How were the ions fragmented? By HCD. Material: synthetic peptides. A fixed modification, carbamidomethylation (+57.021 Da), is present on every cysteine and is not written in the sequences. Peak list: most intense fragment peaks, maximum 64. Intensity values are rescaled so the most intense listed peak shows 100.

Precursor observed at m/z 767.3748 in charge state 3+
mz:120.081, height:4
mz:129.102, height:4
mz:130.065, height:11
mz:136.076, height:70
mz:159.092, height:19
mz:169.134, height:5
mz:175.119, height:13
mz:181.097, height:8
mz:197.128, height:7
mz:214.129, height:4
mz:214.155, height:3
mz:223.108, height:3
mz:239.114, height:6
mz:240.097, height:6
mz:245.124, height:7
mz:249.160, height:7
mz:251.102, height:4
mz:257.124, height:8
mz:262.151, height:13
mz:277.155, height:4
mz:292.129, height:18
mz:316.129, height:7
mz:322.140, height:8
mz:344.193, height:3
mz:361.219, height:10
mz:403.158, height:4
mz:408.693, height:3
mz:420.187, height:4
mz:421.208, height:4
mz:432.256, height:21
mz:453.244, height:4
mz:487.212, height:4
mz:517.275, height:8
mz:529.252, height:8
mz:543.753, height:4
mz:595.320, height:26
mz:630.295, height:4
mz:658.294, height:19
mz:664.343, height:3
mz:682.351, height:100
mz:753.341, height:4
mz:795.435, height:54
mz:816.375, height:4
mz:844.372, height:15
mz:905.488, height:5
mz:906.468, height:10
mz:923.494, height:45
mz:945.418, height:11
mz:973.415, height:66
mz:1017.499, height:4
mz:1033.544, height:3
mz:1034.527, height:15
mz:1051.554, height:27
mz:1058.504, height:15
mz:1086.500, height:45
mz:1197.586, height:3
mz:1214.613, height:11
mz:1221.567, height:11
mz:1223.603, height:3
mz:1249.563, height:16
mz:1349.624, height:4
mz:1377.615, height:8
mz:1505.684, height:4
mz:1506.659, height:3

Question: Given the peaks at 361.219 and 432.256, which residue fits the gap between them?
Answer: Observed 71.037, residue mass 71.037, matched to alanine (A).

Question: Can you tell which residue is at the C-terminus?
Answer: Residue: arginine (R).

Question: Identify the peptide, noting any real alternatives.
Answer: GRWEEWELYQQISYAVSR
ID confidence: 0.99

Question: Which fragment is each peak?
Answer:
mz,ion
682.351,y6
136.076,immonium Y
973.415,b7
795.435,y7
1086.500,b8
923.494,y8
1051.554,y9
595.320,y5
432.256,y4
658.294,b5
159.092,immonium W
292.129,int. YQ
1249.563,b9
844.372,b6
1058.504,a8
1034.527,y9-NH3
262.151,y2
175.119,y1
1221.567,a9
945.418,a7
1214.613,y10
361.219,y3
906.468,y8-NH3
322.140,int. SYA
1377.615,b10
529.252,b4
517.275,y9-H2O++
257.124,int. QQ
249.160,int. LY-CO
245.124,y2-NH3
316.129,int. WE
905.488,y8-H2O
420.187,int. YQQ
487.212,b7++
543.753,b8++
1505.684,b11
277.155,int. LY
1349.624,a10
453.244,y8-H2O++
753.341,b11++
816.375,a6
251.102,int. SY
630.295,a5
214.129,b2
421.208,int. SYAV
344.193,y3-NH3
1033.544,y9-H2O
1197.586,y10-NH3
223.108,int. SY-CO

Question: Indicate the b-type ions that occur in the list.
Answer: b2, b4, b5, b6, b7, b8, b9, b10 and b11.

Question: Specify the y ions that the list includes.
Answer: y1, y2, y3, y4, y5, y6, y7, y8, y9 and y10.

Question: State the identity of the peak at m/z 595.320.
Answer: That's y5 at m/z 595.320, in other words the last 5 residues (YAVSR), charge 1+.